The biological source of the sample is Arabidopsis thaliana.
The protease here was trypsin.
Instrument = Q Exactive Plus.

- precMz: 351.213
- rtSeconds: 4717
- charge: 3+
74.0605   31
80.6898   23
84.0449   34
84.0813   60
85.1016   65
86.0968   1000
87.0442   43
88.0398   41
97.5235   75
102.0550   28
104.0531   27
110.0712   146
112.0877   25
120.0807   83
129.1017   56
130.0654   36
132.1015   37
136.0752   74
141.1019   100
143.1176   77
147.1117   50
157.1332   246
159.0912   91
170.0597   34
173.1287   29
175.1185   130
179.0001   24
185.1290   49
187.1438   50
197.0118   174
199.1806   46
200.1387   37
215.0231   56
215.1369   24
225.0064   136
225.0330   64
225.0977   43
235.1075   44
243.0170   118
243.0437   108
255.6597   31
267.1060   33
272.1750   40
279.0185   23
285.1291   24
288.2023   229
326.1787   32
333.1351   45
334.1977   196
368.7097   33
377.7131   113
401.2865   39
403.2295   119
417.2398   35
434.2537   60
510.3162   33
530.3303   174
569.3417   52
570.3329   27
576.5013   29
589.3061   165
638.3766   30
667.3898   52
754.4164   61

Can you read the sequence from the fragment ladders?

The neutral mass calculated from the precursor m/z 351.213 and charge 3+ is 1050.617 Da.

We read the y series from the C-terminus, starting from water plus a proton (19.018):
y1 175.1185: +156.1007 = R
y2 288.2023: +113.0838 = L/I
y3 401.2865: +113.0842 = L/I
y4 530.3303: +129.0438 = E
y5 667.3898: +137.0595 = H
y6 754.4164: +87.0266 = S
Remainder from the last y ion to MH+: 297.21 = a stretch that the mass alone does not identify

The steps fix [297.21]SHELLR, where a mass stands for residues that they leave open. Each L may be isoleucine.

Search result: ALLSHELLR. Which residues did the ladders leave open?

- ALL: calculated 297.205, observed 297.21
Total: 1050.619 Da calculated, 1050.617 Da from the precursor.

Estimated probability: 99%
Labelled peaks: L/I immonium (86.10), a2 (157.13), y2 (288.20), y5++ (334.20), y4 (530.33), H immonium (110.07), y1 (175.12), y6++ (377.71), y6 (754.42), y7++ (434.25), y5 (667.39), b2 (185.13), int SH (225.10), y3 (401.29), E-H2O immonium (84.04), int HE (267.11), y6-H2O++ (368.71), b6++ (326.18), E immonium (102.06), R-NH3 immonium (112.09)